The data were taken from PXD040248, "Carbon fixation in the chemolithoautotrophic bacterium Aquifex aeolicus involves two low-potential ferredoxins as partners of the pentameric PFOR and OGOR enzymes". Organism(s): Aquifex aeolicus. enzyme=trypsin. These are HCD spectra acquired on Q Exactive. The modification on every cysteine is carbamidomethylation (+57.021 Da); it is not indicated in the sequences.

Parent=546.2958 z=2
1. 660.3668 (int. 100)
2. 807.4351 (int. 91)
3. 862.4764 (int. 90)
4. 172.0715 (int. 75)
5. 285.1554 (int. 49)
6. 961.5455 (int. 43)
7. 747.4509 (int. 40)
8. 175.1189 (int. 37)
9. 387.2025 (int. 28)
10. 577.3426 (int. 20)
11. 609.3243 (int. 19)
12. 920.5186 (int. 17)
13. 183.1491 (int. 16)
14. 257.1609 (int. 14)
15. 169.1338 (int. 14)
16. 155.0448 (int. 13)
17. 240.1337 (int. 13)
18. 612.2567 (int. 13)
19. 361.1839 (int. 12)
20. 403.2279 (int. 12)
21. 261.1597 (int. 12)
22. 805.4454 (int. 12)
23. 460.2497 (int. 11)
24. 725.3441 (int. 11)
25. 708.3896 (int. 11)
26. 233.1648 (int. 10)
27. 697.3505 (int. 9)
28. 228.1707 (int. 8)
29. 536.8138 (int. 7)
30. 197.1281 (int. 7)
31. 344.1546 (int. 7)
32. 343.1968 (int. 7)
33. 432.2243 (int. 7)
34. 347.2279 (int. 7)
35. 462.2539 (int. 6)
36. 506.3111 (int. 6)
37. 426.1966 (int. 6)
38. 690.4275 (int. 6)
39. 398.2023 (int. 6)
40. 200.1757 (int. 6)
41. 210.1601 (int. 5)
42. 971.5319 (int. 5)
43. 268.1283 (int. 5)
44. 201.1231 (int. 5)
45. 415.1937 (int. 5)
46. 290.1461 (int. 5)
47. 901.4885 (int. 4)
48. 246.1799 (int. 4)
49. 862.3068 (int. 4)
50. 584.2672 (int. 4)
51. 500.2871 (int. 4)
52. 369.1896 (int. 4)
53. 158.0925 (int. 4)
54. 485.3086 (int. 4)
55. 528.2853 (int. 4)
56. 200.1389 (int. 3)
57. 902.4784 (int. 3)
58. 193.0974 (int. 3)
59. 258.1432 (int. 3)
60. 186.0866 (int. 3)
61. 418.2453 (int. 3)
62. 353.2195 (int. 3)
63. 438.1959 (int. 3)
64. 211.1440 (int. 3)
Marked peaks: y1 +R at 175.1189, y2 +D at 290.1461, y3 +A at 361.1839, y4 +V at 460.2497, y6 +IS at 660.3668, y7 +F at 807.4351, y8 +L at 920.5186, b2 +GN at 172.0715, b3 +L at 285.1554, b4 +F at 432.2243, y1-17 at 158.0925, y3-17 at 344.1546, b2-17 at 155.0448, b3-17 at 268.1283, b4-17 at 415.1937, b5-17 at 528.2853, a3 at 257.1609, int(IS) at 201.1231, int(LF-28) at 233.1648, int(SVA-18) at 240.1337, int(SVA) at 258.1432, int(LF) at 261.1597
Proposed sequence: GNLFISVADR
Reliability: high
Mods: none
Molecular formula: C48H78N14O15
Calculated monoisotopic mass: 1090.5771 Da
Error: -0.1 ppm
Explained intensity: 51%
Backbone bonds with an ion: 7 of 9
Protein match: Carbamoyl phosphate synthase large chain, C-terminal section (carB2, O67233)
Species: Aquifex aeolicus
Looks chimeric with: KVDGLAAFLR [z=2] - b2 at 228.1707, b3 at 343.1968, y4 at 506.3111, y5 at 577.3426, y6 at 690.4275, y7 at 747.4509, y8 at 862.4764, y9 at 961.5455